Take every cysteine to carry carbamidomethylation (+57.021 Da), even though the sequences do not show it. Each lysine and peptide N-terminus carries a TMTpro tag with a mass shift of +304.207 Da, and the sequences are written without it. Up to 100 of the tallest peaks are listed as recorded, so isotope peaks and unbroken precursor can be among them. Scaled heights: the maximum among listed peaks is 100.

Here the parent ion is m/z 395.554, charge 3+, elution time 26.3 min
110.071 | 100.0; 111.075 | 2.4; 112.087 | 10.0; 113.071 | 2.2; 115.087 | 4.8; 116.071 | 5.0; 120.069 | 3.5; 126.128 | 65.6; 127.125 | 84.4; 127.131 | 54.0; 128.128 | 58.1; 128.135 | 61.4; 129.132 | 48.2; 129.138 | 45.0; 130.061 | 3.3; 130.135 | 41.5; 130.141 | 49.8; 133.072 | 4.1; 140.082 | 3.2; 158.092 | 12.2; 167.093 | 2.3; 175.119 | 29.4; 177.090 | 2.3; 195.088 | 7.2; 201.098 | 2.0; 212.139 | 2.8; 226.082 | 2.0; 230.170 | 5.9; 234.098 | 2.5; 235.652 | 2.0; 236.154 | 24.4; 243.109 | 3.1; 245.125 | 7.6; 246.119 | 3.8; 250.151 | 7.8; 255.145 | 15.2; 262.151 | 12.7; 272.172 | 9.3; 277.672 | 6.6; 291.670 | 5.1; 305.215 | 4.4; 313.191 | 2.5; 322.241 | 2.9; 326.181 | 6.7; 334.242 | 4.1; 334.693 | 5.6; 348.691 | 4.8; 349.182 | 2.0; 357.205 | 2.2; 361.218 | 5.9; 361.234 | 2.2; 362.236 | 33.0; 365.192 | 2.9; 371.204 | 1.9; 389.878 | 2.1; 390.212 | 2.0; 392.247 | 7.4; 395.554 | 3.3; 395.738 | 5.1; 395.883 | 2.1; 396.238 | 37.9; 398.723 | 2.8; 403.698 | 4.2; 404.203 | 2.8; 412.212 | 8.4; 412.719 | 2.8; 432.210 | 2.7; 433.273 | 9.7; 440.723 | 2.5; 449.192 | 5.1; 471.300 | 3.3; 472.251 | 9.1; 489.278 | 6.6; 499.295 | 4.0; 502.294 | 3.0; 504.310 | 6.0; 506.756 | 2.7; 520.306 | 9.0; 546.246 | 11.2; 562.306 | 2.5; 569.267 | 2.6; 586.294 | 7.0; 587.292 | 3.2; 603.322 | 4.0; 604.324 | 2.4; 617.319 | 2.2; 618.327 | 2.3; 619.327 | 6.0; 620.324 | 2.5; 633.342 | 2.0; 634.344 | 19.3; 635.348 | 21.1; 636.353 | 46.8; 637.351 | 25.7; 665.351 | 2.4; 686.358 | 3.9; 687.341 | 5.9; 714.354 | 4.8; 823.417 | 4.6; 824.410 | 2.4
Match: GHT(-18.01)NQVSR - highly likely, 90%
Mods: dehydration on T3; Elemental formula: C43[13C]7H82N16[15N]2O15; Share of listed intensity explained: 67%; Bonds covered: 7 of 7; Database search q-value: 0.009; Protein: WD repeat-containing protein 1 (WDR1, O75083); Protein positions: 363-370; Taxon: Homo sapiens
Ion assignments: y1 = 175.119, y2 = 262.151, y3 = 361.218, y4 = 489.278, y5 = 603.322, y6 = 686.358, y7 = 823.417, y7^2+ = 412.212, b1 = 362.236, b2 = 499.295, b2^2+ = 250.151, b3^2+ = 291.670, b4^2+ = 348.691, b5^2+ = 412.719, y1-NH3 = 158.092, y2-NH3 = 245.125, y4-NH3 = 472.251, y5-NH3 = 586.294, y7-NH3^2+ = 403.698, a1 = 334.242, a2 = 471.300, precursor-NH3^3+ = 389.878, precursor^3+ = 395.554, internal-NQ = 243.109, H immonium = 110.071, R-NH3 immonium = 112.087, whole tag = 305.215, reporter ion = 126.128, reporter ion = 127.125, reporter ion = 127.131, reporter ion = 128.128, reporter ion = 128.135, reporter ion = 129.132, reporter ion = 129.138, reporter ion = 130.135, reporter ion = 130.141, H immonium isotope = 111.075, precursor-NH3^3+ isotope = 390.212, y7-NH3^2+ isotope = 404.203, y5-NH3 isotope = 587.292, y5 isotope = 604.324

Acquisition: Biological source: Homo sapiens. Digestion of the proteins employed trypsin. Instrument: Orbitrap Exploris 480 (fragmentation by HCD).